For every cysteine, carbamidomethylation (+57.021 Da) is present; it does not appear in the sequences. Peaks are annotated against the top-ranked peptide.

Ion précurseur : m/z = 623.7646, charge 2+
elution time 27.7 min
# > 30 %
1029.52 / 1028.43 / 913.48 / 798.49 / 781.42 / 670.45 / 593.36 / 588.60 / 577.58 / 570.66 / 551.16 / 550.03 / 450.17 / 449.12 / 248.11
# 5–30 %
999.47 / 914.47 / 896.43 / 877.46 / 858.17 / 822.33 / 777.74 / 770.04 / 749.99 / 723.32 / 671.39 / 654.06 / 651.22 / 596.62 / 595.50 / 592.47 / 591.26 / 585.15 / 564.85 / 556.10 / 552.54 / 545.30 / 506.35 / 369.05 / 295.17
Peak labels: 248.11 (y2); 450.17 (y4); 670.45 (y6); 798.49 (y7); 913.48 (y8); 1028.43 (y9); 449.12 (b4); 999.47 (b9); 896.43 (y8-NH3); 671.39 (y6 iso1); 1029.52 (y9 iso1)
Putative peptide: FADDQGYSDTK, probability 99%
Error: -0.3 ppm
Protein: Dynein axonemal heavy chain 7 (DNAH7, A0A8V0Y8G8)
Measured neutral mass: 1245.515 Da
Order taken from the database: F1-A2, G6-Y7, S8-D9, T10-K11

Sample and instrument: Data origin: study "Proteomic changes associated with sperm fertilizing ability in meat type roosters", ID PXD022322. The sample was taken from Gallus gallus. The sample: material: spermatozoa. Proteolytic enzyme: trypsin. Instrument of acquisition: LTQ Orbitrap Velos. MS2 resolution: low (0.5 m/z tolerance).